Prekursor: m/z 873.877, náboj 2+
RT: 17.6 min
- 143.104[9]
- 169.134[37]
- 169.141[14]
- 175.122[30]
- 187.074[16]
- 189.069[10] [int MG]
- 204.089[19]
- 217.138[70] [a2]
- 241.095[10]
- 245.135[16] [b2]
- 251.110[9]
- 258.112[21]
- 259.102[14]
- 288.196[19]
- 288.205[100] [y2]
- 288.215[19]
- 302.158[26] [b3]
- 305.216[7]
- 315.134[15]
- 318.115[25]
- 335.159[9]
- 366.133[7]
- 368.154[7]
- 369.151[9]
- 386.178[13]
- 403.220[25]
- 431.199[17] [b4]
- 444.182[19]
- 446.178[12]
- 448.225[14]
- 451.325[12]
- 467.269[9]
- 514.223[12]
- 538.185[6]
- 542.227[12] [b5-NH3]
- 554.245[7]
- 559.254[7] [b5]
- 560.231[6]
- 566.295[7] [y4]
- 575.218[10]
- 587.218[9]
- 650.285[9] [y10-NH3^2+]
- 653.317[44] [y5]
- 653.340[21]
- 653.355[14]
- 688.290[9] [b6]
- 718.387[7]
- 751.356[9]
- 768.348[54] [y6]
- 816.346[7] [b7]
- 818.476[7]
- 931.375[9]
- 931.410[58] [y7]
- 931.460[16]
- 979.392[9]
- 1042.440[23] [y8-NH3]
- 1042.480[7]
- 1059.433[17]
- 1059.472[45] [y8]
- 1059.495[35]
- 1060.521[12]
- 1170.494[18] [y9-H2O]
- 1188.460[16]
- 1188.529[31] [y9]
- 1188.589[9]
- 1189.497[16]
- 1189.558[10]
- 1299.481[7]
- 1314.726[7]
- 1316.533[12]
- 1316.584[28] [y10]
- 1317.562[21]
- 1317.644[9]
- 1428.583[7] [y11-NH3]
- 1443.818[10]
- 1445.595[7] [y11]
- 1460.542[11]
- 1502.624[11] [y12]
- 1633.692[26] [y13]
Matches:
  IMGEQEQYDSYDIR 99%
Modified residues: none | Molecular formula: C74H111N19O28S | Calculated mass: 1745.7567 Da | Share of listed intensity explained: 47% | Precursor neutral mass: 1745.739 Da

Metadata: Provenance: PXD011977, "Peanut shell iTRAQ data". The sample analysed here came from Arachis hypogaea. The sample: run type: fraction series; material: shell; extract: high-pH reversed-phase peptide fraction; itraq channels: mixed treatment conditions. Protease used: trypsin. MS used: TripleTOF 5600.